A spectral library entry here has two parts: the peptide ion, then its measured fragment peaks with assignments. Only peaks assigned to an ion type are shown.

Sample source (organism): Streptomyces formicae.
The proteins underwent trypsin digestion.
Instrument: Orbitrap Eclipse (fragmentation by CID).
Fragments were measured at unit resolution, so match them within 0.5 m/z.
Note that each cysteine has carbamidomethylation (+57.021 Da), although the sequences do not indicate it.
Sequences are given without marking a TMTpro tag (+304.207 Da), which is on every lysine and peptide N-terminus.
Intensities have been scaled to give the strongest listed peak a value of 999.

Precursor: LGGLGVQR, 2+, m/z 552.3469
```
175.14 = 127 [y1]
303.22 = 237 [y2]
390.25 = 208 [a1]
418.31 = 744 [b1]
442.28 = 88 [y4-NH3]
459.29 = 106 [y4]
475.36 = 147 [b2]
532.36 = 92 [b3]
543.37 = 616 [parent-H2O 2+]
645.47 = 324 [b4]
686.39 = 979 [y7]
702.46 = 536 [b5]
801.52 = 999 [b6]
929.64 = 617 [b7]
930.54 = 84 [b7 isotope]
```
How sure: confident, 99%